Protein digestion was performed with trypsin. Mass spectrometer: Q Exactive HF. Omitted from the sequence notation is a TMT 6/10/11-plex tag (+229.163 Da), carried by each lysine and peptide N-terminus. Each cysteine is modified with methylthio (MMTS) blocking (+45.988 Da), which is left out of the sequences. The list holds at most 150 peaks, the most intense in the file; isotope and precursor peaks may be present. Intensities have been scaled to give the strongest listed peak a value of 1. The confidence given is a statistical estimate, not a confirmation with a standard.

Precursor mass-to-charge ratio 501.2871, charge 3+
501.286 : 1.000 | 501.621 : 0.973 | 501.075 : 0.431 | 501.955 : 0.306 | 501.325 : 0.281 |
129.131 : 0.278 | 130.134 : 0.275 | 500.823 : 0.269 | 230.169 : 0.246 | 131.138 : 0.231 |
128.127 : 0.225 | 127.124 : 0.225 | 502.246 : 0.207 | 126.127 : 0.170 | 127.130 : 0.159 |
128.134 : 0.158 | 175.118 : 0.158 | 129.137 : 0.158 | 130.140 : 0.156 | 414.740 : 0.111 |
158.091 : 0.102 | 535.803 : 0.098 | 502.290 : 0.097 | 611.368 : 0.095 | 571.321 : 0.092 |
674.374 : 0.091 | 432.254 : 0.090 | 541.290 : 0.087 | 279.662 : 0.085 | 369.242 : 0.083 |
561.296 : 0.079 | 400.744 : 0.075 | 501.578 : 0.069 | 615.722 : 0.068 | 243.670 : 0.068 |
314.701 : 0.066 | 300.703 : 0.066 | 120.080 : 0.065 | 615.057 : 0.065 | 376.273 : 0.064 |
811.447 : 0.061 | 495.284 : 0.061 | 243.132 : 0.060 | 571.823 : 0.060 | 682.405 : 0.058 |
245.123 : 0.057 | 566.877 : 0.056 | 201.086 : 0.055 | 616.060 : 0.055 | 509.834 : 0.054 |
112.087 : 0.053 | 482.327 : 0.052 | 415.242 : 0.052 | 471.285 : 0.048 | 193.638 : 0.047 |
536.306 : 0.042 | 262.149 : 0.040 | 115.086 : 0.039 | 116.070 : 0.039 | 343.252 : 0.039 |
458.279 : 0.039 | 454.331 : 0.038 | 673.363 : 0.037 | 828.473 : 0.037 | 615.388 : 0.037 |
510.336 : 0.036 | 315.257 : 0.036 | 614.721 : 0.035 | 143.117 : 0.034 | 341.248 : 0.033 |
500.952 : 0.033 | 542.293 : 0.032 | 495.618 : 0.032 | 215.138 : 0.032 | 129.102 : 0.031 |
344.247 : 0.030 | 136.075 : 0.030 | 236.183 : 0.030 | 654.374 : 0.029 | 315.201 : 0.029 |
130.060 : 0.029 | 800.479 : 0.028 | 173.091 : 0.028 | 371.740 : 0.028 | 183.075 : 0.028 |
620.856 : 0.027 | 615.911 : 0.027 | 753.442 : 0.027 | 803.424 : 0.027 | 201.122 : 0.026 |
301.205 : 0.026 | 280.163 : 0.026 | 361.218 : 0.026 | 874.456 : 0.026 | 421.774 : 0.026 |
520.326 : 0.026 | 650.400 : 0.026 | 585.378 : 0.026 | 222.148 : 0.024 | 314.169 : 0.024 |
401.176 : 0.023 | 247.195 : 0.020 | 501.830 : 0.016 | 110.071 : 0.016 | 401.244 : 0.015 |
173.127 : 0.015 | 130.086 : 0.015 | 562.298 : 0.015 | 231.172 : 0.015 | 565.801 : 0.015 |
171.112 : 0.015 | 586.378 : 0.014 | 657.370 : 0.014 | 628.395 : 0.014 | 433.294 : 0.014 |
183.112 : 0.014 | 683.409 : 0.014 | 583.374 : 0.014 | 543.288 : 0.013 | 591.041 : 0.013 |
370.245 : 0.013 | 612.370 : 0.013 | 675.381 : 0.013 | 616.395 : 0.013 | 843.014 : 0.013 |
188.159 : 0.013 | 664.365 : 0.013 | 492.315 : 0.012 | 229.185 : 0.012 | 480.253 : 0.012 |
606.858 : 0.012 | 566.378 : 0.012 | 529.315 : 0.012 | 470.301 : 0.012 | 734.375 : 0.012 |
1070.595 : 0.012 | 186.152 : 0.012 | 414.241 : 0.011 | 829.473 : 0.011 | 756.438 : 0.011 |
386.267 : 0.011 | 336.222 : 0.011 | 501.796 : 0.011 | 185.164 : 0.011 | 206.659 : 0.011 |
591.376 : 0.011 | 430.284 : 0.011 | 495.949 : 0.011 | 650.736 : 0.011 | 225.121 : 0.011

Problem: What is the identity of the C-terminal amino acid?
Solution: R, arginine.

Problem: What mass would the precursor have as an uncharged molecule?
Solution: Result 1500.839 Da; calc: (m/z − 1.00728) × 3.

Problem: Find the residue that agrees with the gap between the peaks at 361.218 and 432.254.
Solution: The gap equals 71.036 and corresponds to alanine (A), which has a residue mass of 71.037.

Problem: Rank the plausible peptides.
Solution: RLEAELEAVSR (confident, 99%)

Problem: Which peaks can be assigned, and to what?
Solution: 501.286 [parent+++] | 501.621 [parent+++ M+1] | 501.955 [parent+++ M+2] | 129.131 [reporter ion] | 130.134 [reporter ion] | 230.169 [whole tag] | 131.138 [reporter ion] | 128.127 [reporter ion] | 127.124 [reporter ion] | 126.127 [reporter ion] | 127.130 [reporter ion] | 128.134 [reporter ion] | 175.118 [y1] | 129.137 [reporter ion] | 130.140 [reporter ion] | 414.740 [b5++] | 158.091 [y1-NH3] | 535.803 [b7++] | 502.290 [parent+++ M+3] | 611.368 [b3-NH3] | 571.321 [b8++] | 674.374 [y6] | 432.254 [y4] | 561.296 [y5] | 314.701 [b3++] | 811.447 [b5-NH3] | 495.284 [parent-H2O+++] | 571.823 [b8++ M+1] | 682.405 [b4-NH3] | 245.123 [y2-NH3] | 112.087 [immonium R-NH3] | 482.327 [b2-NH3] | 415.242 [b5++ M+1] | 471.285 [b6++] | 193.638 [b1++] | 536.306 [b7++ M+1] | 262.149 [y2] | 828.473 [b5] | 495.618 [parent-H2O+++ M+1] | 315.201 [b3++ M+1] | 800.479 [a5] | 620.856 [b9++] | 803.424 [y7] | 361.218 [y3] | 874.456 [y8] | 314.169 [internal LEA] | 562.298 [y5 M+1] | 231.172 [whole tag M+1] | 628.395 [b3] | 683.409 [b4-NH3 M+1] | 543.288 [y5-H2O] | 612.370 [b3-NH3 M+1] | 675.381 [y6 M+1] | 664.365 [b10++] | 1070.595 [b7] | 414.241 [y4-H2O] | 829.473 [b5 M+1] | 386.267 [b1] | 495.949 [parent-H2O+++ M+2]

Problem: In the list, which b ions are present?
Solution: b1, b3, b5, b6, b7, b8, b9 and b10.

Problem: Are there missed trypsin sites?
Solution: missed=1; after R1.

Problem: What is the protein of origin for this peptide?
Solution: CAP-Gly domain-containing linker protein 2 (Clip2, Q9Z0H8, Mus musculus), residues 877 to 887 (other genes whose proteins hold it: 2).

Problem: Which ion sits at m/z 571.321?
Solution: Peak m/z 571.321 -> b8++: the first 8 residues (RLEAELEA), charge 2+.